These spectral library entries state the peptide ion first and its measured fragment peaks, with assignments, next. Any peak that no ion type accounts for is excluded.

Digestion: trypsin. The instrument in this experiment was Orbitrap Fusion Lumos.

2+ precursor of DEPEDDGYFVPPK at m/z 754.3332
341.217,100 <y3+>
1263.582,24 <y11+>
244.165,21 <y2+>
217.081,15 <a2+>
1037.487,12 <y9+>
457.155,11 <internal-PEDD>
227.102,10 <internal-EP>
342.128,10 <b3+>
1166.528,8 <y10+>
199.107,8 <internal-EP-CO>
677.238,6 <internal-PEDDGY>
245.076,5 <b2+>
807.440,4 <y7+>
147.113,4 <y1+>
323.207,3 <y3-H2O+>
514.175,3 <internal-PEDDG>
129.102,3 <y1-H2O+>
440.286,3 <y4+>
226.154,2 <y2-H2O+>
336.118,2 <internal-DGY>
483.186,2 <internal-DGYF>
120.080,2 <imm(F)>
195.112,2 <internal-PP>
922.466,2 <y8+>
368.158,1 <internal-GYF>
451.147,1 <internal-DDGY>
102.055,1 <imm(E)>
921.320,1 <b8+>
136.076,1 <imm(Y)>
130.085,1 <y1-NH3+>
Confidence: confident